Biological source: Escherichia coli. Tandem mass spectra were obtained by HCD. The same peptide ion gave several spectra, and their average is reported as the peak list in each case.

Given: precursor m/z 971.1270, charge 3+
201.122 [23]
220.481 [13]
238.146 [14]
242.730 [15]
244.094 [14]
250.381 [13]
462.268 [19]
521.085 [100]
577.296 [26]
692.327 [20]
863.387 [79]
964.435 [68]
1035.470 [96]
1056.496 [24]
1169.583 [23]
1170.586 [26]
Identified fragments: 462.268 y4; 577.296 y5; 692.327 y6; 863.387 y8; 964.435 y9; 1035.470 y10; 201.122 b2; 1169.583 b12; 244.094 int. N[Deamidated]GA; 1170.586 b12 isotope
Hits:
1. TVGDVRN[Deamidated]GANAIYSGASEIATGNN[Deamidated]DLSSR (0.70)
2. TVGDVRNGAN[Deamidated]AIYSGASEIATGNN[Deamidated]DLSSR (0.10)
3. TVGDVRN[Deamidated]GANAIYSGASEIATGN[Deamidated]NDLSSR (0.05)
The doubt is over which residue is modified.
Protein match: Methyl-accepting chemotaxis protein I (tsr, P02942) | Location: 266-294